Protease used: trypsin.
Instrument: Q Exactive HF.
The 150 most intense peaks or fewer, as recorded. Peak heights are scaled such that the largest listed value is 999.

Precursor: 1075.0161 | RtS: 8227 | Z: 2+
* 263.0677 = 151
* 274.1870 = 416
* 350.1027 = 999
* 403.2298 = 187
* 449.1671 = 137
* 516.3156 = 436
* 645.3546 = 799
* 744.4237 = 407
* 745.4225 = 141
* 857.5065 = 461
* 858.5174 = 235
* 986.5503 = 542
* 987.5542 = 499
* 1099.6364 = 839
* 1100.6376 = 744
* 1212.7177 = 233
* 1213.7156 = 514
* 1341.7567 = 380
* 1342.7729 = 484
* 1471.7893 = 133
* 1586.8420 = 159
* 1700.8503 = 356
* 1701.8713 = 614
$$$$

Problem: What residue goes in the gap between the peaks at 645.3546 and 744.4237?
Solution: Observed 99.0691, residue mass 99.0684, matched to valine (V).

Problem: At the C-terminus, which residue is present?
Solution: Arginine [R].

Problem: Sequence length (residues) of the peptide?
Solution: 18 residues long.

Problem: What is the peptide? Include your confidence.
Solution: SDM(+15.99)VDDEEILELVELEVR
Confidence: 99%
Other candidates: none found

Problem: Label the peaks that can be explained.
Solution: b3 (350.1027), y9 (1099.6364), y5 (645.3546), y9 isotope (1100.6376), y8 (986.5503), y8 isotope (987.5542), y7 (857.5065), y4 (516.3156), y2 (274.1870), y6 (744.4237), y11 (1341.7567), y14 (1700.8503), y7 isotope (858.5174), y10 (1212.7177), y3 (403.2298), int DM(+15.99) (263.0677), y6 isotope (745.4225), b4 (449.1671)